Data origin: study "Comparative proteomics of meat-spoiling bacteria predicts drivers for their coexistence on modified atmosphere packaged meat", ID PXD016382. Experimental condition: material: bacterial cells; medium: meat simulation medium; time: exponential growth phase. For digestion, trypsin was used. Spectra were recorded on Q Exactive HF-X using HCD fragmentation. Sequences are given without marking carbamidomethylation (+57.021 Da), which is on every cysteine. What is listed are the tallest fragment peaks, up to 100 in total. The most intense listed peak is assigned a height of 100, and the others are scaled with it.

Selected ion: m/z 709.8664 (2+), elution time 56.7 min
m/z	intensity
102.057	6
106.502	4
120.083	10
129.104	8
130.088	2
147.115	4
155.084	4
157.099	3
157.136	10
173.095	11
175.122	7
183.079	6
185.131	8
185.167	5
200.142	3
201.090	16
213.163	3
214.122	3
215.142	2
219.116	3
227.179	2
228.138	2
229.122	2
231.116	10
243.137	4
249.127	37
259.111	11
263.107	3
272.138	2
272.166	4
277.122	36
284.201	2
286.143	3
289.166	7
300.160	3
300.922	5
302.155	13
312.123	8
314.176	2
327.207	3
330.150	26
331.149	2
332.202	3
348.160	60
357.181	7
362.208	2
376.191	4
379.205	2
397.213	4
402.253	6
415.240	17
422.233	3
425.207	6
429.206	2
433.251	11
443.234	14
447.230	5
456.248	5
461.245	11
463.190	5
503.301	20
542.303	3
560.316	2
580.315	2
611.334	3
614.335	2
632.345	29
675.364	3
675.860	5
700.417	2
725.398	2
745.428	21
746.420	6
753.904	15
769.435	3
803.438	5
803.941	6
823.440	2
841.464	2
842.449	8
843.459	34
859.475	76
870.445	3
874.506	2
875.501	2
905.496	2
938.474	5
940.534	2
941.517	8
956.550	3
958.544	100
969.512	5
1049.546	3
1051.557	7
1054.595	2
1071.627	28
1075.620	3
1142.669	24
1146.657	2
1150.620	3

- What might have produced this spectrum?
  1. AEFDLPASWNLR (prob. 95%)

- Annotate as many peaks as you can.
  [(102.057, "Imm-E"), (120.083, "Imm-F"), (173.095, "a2+"), (175.122, "y1+"), (183.079, "b2-H2O+"), (201.090, "b2+"), (330.150, "b3-H2O+"), (348.160, "b3+"), (376.191, "int(FDL)"), (397.213, "int(DLPA)"), (402.253, "y3+"), (422.233, "y7++"), (463.190, "b4+"), (675.364, "y5+"), (843.459, "y7+"), (956.550, "y8+")]
Probably mixed in: EFAIVNLETLNR/2 at m/z 709.90, with b2+ 277.122, y2+ 289.166, b4+ 461.245, y4+ 503.301, b5+ 560.316, y5+ 632.345, y6+ 745.428, y7+ 859.475, y8+ 958.544, y9+ 1071.627, y10+ 1142.669